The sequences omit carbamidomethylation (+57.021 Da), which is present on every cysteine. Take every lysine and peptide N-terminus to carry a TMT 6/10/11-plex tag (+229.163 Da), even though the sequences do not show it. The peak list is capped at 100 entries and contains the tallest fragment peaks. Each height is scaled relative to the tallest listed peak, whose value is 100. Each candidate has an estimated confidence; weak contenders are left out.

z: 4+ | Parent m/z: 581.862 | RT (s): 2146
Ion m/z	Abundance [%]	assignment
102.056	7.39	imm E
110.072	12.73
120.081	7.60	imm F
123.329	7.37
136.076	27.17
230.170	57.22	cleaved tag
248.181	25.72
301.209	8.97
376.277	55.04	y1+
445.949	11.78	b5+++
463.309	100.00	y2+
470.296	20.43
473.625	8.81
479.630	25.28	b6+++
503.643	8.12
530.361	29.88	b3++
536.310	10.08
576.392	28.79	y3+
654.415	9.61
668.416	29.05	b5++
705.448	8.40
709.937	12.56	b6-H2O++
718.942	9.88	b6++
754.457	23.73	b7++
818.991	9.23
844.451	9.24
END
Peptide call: KKDFETAQLLSK
Certainty: very strong
Lower-ranked matches: none close
PTMs: only the fixed ones; Observed mass: 2323.419 Da

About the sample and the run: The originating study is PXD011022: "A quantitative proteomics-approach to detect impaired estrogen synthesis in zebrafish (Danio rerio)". Taxon: Danio rerio. Sample details: material: liver; time: 21 days exposure. For digestion, trypsin was used. Instrument used: Q Exactive.